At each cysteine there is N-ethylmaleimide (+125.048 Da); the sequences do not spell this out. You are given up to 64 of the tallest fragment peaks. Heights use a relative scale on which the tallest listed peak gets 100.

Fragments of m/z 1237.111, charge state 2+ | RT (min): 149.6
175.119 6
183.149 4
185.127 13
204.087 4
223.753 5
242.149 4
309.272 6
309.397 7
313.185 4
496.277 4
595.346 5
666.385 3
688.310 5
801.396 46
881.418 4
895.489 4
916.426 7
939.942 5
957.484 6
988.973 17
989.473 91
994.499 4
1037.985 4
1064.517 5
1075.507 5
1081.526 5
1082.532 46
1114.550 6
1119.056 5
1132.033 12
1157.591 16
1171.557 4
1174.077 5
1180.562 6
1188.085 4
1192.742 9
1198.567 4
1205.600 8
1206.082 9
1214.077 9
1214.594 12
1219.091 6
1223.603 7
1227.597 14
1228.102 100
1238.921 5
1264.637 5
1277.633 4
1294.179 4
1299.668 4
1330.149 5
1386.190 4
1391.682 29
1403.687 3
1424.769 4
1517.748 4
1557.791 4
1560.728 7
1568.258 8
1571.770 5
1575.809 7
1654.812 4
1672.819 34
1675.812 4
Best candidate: LPIGDVATQYFADR[+10.0083]DIFCAGR[+10.0083] (firm, 99%)
Mods: a heavy SILAC label on R14 and a heavy SILAC label on R21
Chemical formula: C98[13C]12H165N21[15N]8O33S
Monoisotopic mass: 2472.2011 Da
Backbone bonds with an ion: 14 of 20
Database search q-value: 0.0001
Protein: T-complex protein 1 subunit eta (CCT7, Q9VHL2)
Location: 292-312
Neutral mass: 2472.207 Da
Peaks accounted for: 183.149 -> a2; 185.127 -> y1; 242.149 -> y2; 313.185 -> y3; 496.277 -> b5; 595.346 -> b6; 666.385 -> b7; 688.310 -> y5; 801.396 -> y6; 895.489 -> b9; 916.426 -> y7; 939.942 -> y15^2+; 989.473 -> y16^2+; 1037.985 -> y17-H2O^2+; 1064.517 -> y8-H2O; 1075.507 -> y18^2+; 1082.532 -> y8; 1132.033 -> y19^2+; 1171.557 -> y20-H2O^2+; 1180.562 -> y20^2+; 1228.102 -> parent-H2O^2+; 1391.682 -> b13; 1557.791 -> b14; 1560.728 -> y12-H2O; 1654.812 -> b15-H2O; 1672.819 -> b15

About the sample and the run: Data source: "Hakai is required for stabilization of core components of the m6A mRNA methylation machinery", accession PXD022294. Biological source: Drosophila melanogaster. Sample conditions: strain: S2R+; material: cells; silac mix: Hakai knockdown (heavy) vs lacZ control knockdown (light), forward. Digestion of the proteins employed trypsin. How were the spectra acquired? On Q Exactive Plus, using HCD.